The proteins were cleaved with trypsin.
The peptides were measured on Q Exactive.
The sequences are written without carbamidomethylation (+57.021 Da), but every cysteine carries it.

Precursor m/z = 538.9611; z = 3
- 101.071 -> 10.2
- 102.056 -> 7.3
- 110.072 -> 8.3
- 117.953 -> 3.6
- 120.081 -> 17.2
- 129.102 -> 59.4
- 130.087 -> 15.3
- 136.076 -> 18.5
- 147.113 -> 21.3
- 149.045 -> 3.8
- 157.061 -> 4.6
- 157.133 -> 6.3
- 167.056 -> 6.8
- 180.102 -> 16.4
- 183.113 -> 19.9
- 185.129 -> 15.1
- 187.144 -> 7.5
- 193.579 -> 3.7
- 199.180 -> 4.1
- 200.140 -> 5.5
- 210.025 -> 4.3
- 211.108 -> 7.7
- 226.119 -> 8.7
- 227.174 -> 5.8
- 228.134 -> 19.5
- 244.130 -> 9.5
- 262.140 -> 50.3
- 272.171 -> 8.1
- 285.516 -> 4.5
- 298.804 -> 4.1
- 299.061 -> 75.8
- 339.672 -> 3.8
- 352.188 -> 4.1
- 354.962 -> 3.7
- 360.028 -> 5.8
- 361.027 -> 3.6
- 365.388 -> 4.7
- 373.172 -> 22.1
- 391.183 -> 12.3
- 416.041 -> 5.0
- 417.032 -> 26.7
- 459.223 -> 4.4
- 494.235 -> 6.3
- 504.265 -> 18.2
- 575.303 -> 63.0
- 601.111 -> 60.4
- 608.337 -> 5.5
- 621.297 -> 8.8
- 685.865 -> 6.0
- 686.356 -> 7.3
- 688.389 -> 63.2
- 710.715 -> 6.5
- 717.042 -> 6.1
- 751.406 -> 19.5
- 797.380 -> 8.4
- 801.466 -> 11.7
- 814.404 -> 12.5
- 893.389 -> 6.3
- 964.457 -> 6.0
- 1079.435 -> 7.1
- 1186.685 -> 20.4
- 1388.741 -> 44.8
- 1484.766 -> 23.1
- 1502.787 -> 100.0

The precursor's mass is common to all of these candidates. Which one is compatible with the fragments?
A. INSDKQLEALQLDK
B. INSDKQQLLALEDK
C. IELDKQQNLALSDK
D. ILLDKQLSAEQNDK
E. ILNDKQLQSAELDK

INSDKQQLLALEDK, listed as B.

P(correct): 99%
Annotation:
ion	m/z
y6	688.39
y5	575.30
y1-H2O	129.10
y2	262.14
y13-NH3	1484.77
y3-H2O	373.17
y1	147.11
y13^2	751.41
b2	228.13
y4	504.27
y1-NH3	130.09
b7	814.40
y3	391.18
y7	801.47
imm(Q)	101.07
y2-H2O	244.13
b7-NH3	797.38
b2-NH3	211.11
imm(E)	102.06
b6	686.36
y12-NH3^2	685.87
a2	200.14
internal-SDKQ	459.22